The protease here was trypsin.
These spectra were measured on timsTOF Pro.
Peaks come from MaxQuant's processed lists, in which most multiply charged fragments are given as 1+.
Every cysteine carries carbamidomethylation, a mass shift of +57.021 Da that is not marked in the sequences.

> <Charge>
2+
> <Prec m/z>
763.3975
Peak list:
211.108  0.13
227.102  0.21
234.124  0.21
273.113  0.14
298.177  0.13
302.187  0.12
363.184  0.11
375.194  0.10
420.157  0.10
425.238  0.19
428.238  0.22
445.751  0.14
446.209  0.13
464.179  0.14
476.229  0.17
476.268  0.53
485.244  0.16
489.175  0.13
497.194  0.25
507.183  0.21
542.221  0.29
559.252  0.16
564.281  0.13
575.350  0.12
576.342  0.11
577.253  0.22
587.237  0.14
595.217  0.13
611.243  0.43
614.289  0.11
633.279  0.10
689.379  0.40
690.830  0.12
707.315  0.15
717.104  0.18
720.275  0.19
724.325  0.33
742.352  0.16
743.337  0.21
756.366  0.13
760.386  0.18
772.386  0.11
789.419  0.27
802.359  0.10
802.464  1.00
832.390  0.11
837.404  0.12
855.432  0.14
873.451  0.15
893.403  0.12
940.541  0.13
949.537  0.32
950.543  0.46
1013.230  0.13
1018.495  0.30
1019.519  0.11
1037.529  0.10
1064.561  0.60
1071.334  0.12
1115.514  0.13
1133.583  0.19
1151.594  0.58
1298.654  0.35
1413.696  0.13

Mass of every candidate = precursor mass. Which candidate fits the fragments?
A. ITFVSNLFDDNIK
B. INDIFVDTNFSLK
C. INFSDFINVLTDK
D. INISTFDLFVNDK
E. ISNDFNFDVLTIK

C
The matched b and y ions number 1 for A, 1 for B, 12 for C, 1 for D and 2 for E.

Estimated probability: 99%
Ion assignments:
802.464	y(7)
1064.561	y(9)
1151.594	y(10)
476.268	y(4)
689.379	y(6)
1298.654	y(11)
724.325	b(6)
949.537	y(8)
577.253	b(5)
1133.583	y(10)-H2O
559.252	b(5)-H2O
707.315	b(6)-NH3
211.108	b(2)-NH3
575.350	y(5)
837.404	b(7)
363.184	y(3)
375.194	b(3)